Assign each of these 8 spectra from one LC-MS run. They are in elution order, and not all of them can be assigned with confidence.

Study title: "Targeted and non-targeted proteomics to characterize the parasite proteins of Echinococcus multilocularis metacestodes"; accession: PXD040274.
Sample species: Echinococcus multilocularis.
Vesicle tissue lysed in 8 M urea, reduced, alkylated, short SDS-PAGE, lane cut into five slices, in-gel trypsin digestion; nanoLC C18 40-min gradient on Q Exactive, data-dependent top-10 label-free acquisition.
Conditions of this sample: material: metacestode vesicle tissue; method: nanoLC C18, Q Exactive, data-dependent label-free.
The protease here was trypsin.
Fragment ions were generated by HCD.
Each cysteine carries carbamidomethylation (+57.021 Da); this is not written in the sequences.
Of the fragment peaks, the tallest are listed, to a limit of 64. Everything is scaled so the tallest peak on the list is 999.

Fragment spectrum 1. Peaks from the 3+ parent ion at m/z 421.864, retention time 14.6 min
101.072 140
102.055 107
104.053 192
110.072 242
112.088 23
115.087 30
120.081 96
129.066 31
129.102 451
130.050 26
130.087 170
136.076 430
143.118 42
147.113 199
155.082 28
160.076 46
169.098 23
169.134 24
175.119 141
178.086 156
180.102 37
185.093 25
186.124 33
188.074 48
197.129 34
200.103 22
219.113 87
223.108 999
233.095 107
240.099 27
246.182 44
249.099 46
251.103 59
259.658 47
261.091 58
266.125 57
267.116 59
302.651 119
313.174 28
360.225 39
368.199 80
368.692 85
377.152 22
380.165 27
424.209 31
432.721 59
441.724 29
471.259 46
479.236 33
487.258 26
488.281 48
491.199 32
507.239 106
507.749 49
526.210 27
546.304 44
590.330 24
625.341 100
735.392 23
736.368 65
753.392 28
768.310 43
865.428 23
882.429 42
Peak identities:
ion	m/z
y1 +K	147.113
y2 +V	246.182
y3 +N	360.225
y4 +Q	488.281
y5 +H	625.341
y5++	313.174
y6 +Q	753.392
y7 +E	882.429
y7++	441.724
y8++ +M	507.239
b2 +SY	251.103
y1-H2O	129.102
y1-NH3	130.087
y4-NH3	471.259
y6-NH3	736.368
y6-NH3++	368.692
y7-NH3	865.428
y7-H2O++	432.721
b2-H2O	233.095
a2	223.108
internal ME	261.091
internal QH	266.125
internal HQN	380.165
internal HQNV	479.236
internal MEQH	526.210
Q immonium	101.072
E immonium	102.055
M immonium	104.053
H immonium	110.072
Y immonium	136.076
Suggested sequence: SYMEQHQNVK (very high, 99%)

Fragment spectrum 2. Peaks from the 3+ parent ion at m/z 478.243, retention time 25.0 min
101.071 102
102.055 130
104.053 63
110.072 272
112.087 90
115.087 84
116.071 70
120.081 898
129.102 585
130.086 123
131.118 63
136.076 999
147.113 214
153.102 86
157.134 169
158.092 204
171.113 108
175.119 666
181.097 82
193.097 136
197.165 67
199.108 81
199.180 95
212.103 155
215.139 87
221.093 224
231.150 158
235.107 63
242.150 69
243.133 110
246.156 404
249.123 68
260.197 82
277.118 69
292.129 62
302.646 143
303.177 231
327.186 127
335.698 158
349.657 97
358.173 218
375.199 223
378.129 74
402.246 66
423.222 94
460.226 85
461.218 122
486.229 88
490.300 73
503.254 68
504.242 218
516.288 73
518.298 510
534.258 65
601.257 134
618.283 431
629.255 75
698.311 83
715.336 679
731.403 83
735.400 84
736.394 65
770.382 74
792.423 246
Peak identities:
ion	m/z
y1 +R	175.119
y2 +A	246.156
y3 +G	303.177
y4 +V	402.246
y5 +N	516.288
y1-NH3	158.092
Q immonium	101.071
R-NH3 immonium	112.087
F immonium	120.081
Y immonium	136.076
Suggested sequence: KYFFSDQNVGAR isolated at M+1 (moderate, 70%) / something unlisted (very low, 30%)

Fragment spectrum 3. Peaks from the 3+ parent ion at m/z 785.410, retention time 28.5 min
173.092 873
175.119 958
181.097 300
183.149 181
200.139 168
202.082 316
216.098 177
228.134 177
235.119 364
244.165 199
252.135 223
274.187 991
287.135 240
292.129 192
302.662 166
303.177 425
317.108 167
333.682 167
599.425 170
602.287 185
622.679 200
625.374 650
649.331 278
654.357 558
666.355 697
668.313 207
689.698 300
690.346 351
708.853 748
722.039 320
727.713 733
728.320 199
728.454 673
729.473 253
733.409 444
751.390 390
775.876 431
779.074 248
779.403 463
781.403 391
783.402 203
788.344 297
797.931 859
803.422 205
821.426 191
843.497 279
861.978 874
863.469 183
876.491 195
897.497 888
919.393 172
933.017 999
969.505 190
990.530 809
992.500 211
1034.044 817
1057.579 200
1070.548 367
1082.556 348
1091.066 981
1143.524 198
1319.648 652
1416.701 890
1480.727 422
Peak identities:
ion	m/z
y1 +R	175.119
y2 +V	274.187
y5 +LLV	599.425
y7 +DE	843.497
y10++ +RLH	625.374
y12++ +TD	733.409
y13++ +E	797.931
y14++ +K	861.978
y15++ +A	897.497
y16++ +A	933.017
y17++ +D	990.530
y18++ +S	1034.044
y18+++	689.698
y19++ +N	1091.066
y19+++	727.713
y20+++ +A	751.390
b2 +TA	173.092
b3 +N	287.135
y19-NH3++	1082.556
precursor-H2O+++	779.074
precursor-NH3+++	779.403
internal AK	200.139
internal NS	202.082
internal NSD	317.108
Suggested sequence: TANSDAAKETDRLHDELLVVR isolated at M+1 (very high, 99%)

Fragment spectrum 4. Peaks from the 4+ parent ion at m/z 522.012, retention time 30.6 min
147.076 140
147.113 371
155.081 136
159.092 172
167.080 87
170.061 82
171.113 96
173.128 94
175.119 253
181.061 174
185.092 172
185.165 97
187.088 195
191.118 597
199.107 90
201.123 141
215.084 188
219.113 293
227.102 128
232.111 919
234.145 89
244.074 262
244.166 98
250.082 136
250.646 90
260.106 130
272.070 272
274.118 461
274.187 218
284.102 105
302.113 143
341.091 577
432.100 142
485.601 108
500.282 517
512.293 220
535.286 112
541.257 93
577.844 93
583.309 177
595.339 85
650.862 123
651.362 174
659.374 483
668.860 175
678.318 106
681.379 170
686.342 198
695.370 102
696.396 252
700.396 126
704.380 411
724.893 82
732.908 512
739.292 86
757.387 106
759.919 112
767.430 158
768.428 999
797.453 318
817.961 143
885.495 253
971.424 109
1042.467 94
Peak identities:
ion	m/z
y1 +K	147.113
y5	535.286
y8 +PPR	885.495
y10++ +IR	577.844
y11++ +Y	659.374
y12++ +F	732.908
y13++ +A	768.428
y14++ +V	817.961
y2-NH3++	147.076
y11-NH3++	650.862
y13-NH3++	759.919
b2-H2O	272.070
b3-H2O	432.100
y11-NH3++ 13C	651.362
Suggested sequence: ECCVAFYIRPPRPGAYK isolated at M+1 (very high, 99%)

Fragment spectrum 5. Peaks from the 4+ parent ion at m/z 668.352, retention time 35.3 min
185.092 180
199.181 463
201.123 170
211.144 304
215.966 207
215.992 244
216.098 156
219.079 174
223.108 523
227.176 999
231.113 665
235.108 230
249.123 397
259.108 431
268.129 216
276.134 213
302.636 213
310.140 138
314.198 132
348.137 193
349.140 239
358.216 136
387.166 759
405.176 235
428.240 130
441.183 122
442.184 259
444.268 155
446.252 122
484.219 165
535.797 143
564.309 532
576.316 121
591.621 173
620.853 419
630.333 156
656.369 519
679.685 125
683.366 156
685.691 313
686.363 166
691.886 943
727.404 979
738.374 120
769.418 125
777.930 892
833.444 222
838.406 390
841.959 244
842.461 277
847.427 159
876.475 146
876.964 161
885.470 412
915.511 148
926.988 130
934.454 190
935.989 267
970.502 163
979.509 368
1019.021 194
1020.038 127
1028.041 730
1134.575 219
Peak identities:
ion	m/z
y9++	535.797
y10++ +G	564.309
y11++ +L	620.853
y12++ +A	656.369
y13++ +A	691.886
y14++ +A	727.404
y15++ +T	777.930
y16++ +Q	841.959
y17++ +S	885.470
y18++ +T	935.989
y19++ +S	979.509
y20++ +P	1028.041
y20+++	685.691
b3 +EFQ	405.176
y2-NH3	314.198
y13-NH3++	683.366
y15-NH3++	769.418
y16-NH3++	833.444
y17-H2O++	876.475
y17-NH3++	876.964
y18-H2O++	926.988
y19-H2O++	970.502
b2-H2O	259.108
b3-H2O	387.166
b4-H2O	484.219
a2	249.123
internal PS	185.092
internal PL	211.144
internal SQ	216.098
internal SF	235.108
internal FQ	276.134
y16++ 13C	842.461
Suggested sequence: EFQPLPSTSQTAAALGSFHGTPLRR isolated at M+1 (very high, 99%)

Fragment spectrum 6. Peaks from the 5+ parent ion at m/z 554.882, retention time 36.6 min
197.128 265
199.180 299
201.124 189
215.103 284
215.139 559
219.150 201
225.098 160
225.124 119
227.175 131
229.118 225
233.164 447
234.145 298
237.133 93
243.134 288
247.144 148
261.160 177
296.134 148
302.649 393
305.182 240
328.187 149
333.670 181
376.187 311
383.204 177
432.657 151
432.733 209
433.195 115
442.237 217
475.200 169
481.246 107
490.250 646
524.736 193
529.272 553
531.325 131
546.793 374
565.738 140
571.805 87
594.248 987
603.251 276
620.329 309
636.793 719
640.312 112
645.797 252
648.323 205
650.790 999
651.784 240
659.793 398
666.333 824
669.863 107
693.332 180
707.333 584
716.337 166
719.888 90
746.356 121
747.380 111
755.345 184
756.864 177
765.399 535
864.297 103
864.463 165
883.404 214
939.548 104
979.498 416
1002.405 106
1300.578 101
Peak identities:
ion	m/z
y2 +SK	234.145
y3 +A	305.182
y4 +H	442.237
y5 +S	529.272
y6 +H	666.333
y6++	333.670
y7 +V	765.399
y7++	383.204
y8 +V	864.463
y8++	432.733
y9 +D	979.498
y9++	490.250
y10++ +L	546.793
y11++ +F	620.329
y12++ +V	669.863
b2 +EL	243.134
b10++	603.251
b11++ +I	659.793
b12++ +I	716.337
y6-H2O	648.323
y7-H2O	747.380
y9-H2O++	481.246
b2-H2O	225.124
b8-H2O	1002.405
b9-H2O++	565.738
b10-H2O++	594.248
b11-H2O	1300.578
b11-H2O++	650.790
b12-H2O++	707.333
b13-H2O++	756.864
a2	215.139
internal II-CO	199.180
internal LD-CO	201.124
internal VD	215.103
internal VF-CO	219.150
internal HS	225.098
internal II	227.175
internal LD	229.118
internal FL-CO	233.164
internal VH	237.133
internal VF	247.144
internal FL	261.160
internal SHA	296.134
internal LVD	328.187
internal FLD	376.187
internal HSHA	433.195
Suggested sequence: ELVDECHHQGIIVFLDVVHSHASK isolated at M+1 (very high, 99%)

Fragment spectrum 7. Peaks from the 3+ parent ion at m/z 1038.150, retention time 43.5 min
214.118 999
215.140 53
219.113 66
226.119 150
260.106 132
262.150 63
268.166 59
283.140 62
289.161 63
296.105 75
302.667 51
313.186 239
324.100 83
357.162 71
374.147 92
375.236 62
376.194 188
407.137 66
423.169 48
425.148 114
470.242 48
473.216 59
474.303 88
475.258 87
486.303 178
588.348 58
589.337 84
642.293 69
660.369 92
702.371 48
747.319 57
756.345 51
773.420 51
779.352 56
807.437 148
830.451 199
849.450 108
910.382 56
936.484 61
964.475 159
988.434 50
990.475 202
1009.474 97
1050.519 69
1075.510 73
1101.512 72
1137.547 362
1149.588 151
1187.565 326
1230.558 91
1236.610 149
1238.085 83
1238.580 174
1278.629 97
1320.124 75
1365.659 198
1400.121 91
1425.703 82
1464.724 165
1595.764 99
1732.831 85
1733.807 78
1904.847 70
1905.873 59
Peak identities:
ion	m/z
y3 +GGR	289.161
y4 +S	376.194
y5 +V	475.258
y6 +I	588.348
y8 +GQ	773.420
y9 +G	830.451
y10 +C	990.475
y11 +F	1137.547
y12 +V	1236.610
y13 +E	1365.659
y14 +V	1464.724
y15 +M	1595.764
y16 +H	1732.831
y18 +GD	1904.847
y19++ +L	1009.474
y22++ +PQM	1187.565
y23++ +T	1238.085
b2 +VN	214.118
b3 +V	313.186
b4 +C	473.216
internal PQ	226.119
internal VC	260.106
internal CY-CO	296.105
internal CY	324.100
internal NVC	374.147
internal CYT-H2O	407.137
internal VCY	423.169
internal CYT	425.148
internal PQML	470.242
internal PQMLGD	642.293
y23++ 13C	1238.580
Suggested sequence: VNVCYTPQMLGDHMVEVFCGGQIVSGGR isolated at M+2 (very high, 98%)

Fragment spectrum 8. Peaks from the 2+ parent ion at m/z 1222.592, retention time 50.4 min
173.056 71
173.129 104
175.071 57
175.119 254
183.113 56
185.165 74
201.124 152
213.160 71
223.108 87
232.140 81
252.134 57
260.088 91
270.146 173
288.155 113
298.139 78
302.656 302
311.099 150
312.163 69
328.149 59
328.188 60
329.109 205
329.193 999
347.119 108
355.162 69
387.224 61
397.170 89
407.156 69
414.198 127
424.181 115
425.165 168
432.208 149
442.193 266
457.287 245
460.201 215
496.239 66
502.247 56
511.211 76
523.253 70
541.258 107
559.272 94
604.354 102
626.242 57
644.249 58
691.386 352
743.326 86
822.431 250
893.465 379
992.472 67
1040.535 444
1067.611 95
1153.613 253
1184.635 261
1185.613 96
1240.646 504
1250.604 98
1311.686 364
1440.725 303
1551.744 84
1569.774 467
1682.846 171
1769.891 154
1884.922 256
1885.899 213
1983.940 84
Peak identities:
ion	m/z
y1 +R	175.119
y2 +G	232.140
y3 +P	329.193
y4 +K	457.287
y5 +F	604.354
y6 +S	691.386
y7 +M	822.431
y8 +A	893.465
y9 +F	1040.535
y10 +L	1153.613
y11 +S	1240.646
y12 +A	1311.686
y13 +E	1440.725
y14 +E	1569.774
y15 +I	1682.846
y16 +S	1769.891
y17 +D	1884.922
b2 +GD	173.056
b3 +S	260.088
b4 +S	347.119
b5 +L	460.201
b6 +V	559.272
y3-NH3	312.163
y14-H2O	1551.744
b4-H2O	329.109
b5-H2O	442.193
b6-H2O	541.258
b8-H2O	743.326
a5	432.208
internal SL-CO	173.129
internal SS	175.071
internal SL-H2O	183.113
internal LV-CO	185.165
internal SL	201.124
internal LV	213.160
internal SSL-H2O	270.146
internal SSL	288.155
internal LVD	328.188
internal SSLV	387.224
Suggested sequence: GDSSLVDSIEEASLFAMSFKPGR isolated at M+1 (very high, 99%)